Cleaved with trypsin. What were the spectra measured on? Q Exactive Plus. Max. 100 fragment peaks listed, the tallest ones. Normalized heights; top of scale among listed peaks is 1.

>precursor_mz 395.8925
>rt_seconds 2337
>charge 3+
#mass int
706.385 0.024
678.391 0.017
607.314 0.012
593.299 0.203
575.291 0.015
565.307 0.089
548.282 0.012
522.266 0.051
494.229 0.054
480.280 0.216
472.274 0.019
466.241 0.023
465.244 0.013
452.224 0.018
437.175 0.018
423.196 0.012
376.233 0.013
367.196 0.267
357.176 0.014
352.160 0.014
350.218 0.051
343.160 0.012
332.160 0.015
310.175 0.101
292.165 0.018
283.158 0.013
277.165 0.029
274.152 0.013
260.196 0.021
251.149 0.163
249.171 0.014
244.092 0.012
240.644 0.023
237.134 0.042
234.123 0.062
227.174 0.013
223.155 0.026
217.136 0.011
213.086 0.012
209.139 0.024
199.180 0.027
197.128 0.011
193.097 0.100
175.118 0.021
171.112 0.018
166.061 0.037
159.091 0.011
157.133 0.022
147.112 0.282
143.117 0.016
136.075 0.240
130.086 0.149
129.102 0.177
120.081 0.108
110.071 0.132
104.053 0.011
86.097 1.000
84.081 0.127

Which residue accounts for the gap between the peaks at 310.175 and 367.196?
A difference of 57.021 is observed; it matches glycine (G), residue mass 57.021.

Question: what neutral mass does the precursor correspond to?
1184.656 Da, which is the difference m/z − 1.00728 multiplied by 3.

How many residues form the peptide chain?
Length: 11 residues.

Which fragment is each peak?
84.081 -> immonium K-NH3, 86.097 -> immonium L/I, 110.071 -> immonium H, 129.102 -> y(1)-H2O, 130.086 -> y(1)-NH3, 136.075 -> immonium Y, 143.117 -> int(LG-CO), 147.112 -> y(1), 171.112 -> int(LG), 199.180 -> int(IL-CO), 209.139 -> int(HV-CO), 223.155 -> a(2), 227.174 -> int(IL), 237.134 -> int(HV), 240.644 -> y(4)^2, 244.092 -> int(DGA), 251.149 -> b(2), 292.165 -> y(2)-H2O, 310.175 -> y(2), 343.160 -> int(VDGA), 350.218 -> b(3), 352.160 -> int(HVD), 357.176 -> int(DGAI), 367.196 -> y(3), 465.244 -> b(4), 480.280 -> y(4), 522.266 -> b(5), 565.307 -> a(6), 575.291 -> b(6)-H2O, 593.299 -> b(6), 678.391 -> a(7), 706.385 -> b(7)

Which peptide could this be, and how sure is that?
LHVDGAILGYK [99%]

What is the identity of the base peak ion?
m/z 86.097 is identified as immonium L/I, representing the immonium ion of leucine or isoleucine.